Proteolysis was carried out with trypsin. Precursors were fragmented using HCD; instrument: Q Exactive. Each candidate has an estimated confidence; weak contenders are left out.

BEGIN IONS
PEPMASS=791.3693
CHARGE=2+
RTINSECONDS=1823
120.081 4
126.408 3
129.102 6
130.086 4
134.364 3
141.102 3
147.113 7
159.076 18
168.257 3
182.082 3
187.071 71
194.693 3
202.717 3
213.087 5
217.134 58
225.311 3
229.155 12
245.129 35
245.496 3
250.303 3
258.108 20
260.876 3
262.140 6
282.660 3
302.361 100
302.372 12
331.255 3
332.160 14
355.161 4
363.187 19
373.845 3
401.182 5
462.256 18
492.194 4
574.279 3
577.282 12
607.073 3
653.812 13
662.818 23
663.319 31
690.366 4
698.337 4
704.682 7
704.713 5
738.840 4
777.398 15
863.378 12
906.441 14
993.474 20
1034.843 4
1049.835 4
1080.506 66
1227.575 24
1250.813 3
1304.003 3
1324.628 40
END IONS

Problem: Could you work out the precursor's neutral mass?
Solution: 1580.724 Da, the result of (m/z minus 1.00728) times 2.

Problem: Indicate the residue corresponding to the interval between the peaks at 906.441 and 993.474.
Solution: A residue mass of 87.032, that of serine (S), matches the observed gap of 87.033.

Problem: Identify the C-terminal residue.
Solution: Lysine [K].

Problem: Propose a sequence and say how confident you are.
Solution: DAAPFSSESLDVTDK
Chance of being right: 0.99

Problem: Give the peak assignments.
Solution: 187.07 (b_2), 1080.51 (y_10), 217.13 (int(PF-CO)), 1324.63 (y_12), 245.13 (int(PF)), 663.32 (y_12 2+ iso1), 1227.58 (y_11), 662.82 (y_12 2+), 258.11 (b_3), 993.47 (y_9), 363.19 (y_3), 462.26 (y_4), 159.08 (a_2), 777.40 (y_7), 332.16 (int(PFS)), 906.44 (y_8), 653.81 (y_12-H2O 2+), 577.28 (y_5), 147.11 (y_1), 262.14 (y_2), 129.10 (y_1-H2O), 690.37 (y_6), 130.09 (y_1-NH3), 698.34 (y_13 2+), 120.08 (imm. F), 355.16 (b_4)

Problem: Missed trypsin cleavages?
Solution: No missed cleavages.